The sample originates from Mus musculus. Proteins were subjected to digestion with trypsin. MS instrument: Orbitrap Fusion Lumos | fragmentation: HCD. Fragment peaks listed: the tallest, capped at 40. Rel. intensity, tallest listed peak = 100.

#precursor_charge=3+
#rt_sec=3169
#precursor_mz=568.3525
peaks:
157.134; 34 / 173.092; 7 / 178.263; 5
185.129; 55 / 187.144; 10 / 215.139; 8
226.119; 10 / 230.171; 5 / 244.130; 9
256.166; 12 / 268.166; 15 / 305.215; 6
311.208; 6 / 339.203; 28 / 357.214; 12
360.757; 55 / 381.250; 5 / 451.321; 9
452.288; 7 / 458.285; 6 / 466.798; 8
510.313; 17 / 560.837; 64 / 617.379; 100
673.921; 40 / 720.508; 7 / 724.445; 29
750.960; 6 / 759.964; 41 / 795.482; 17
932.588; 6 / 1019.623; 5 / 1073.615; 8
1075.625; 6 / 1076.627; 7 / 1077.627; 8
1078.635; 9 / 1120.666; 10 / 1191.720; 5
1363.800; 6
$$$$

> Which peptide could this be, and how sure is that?
1) IAATILTSPDLRK[+304.2071] - 0.99

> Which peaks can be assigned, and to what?
157.134 is a2 | 173.092 is internal-AT | 185.129 is b2 | 187.144 is internal-TI-CO | 215.139 is internal-TI | 226.119 is internal-AAT-H2O | 244.130 is internal-AAT | 256.166 is b3 | 305.215 is tag ion | 339.203 is b4-H2O | 357.214 is b4 | 360.757 is y3 2+ | 451.321 is y1 | 452.288 is b5-H2O | 458.285 is y5-NH3 2+ | 466.798 is y5 2+ | 510.313 is y6 2+ | 560.837 is y7 2+ | 617.379 is y8 2+ | 673.921 is y9 2+ | 720.508 is y3 | 724.445 is y10 2+ | 750.960 is y11-H2O 2+ | 759.964 is y11 2+ | 795.482 is y12 2+ | 932.588 is y5 | 1019.623 is y6 | 1120.666 is y7